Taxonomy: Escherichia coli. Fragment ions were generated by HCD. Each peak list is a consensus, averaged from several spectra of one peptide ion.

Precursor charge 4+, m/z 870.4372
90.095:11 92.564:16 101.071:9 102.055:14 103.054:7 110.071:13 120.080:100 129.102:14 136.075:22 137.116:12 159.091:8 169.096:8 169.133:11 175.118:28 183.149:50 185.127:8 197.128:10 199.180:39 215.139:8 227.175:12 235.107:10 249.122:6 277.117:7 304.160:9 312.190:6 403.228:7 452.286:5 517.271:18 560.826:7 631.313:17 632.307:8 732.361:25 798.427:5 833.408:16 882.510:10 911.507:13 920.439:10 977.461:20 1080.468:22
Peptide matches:
1) LIPITSQNRIPLLQN(deam)GTFDFECGSTTNNVER (75%)
2) LIPITSQN(deam)RIPLLQNGTFDFECGSTTNNVER (15%)
Same sequence; the site is what is uncertain.
Source protein: Glutamate/aspartate import solute-binding protein (gltI, P37902)
Fragment annotation, assuming the first:
101.071: imm. Q
102.055: imm. E
120.080: imm. F
175.118: y1
197.128: internal-IT-H2O
199.180: a2
215.139: internal-IT
227.175: b2
249.122: internal-TF
277.117: internal-FE
304.160: y2
312.190: internal-PIT
403.228: y3
452.286: internal-PLLQ
517.271: y4
631.313: y5
632.307: y5 isotope
732.361: y6
833.408: y7
920.439: y8
977.461: y9
1080.468: y10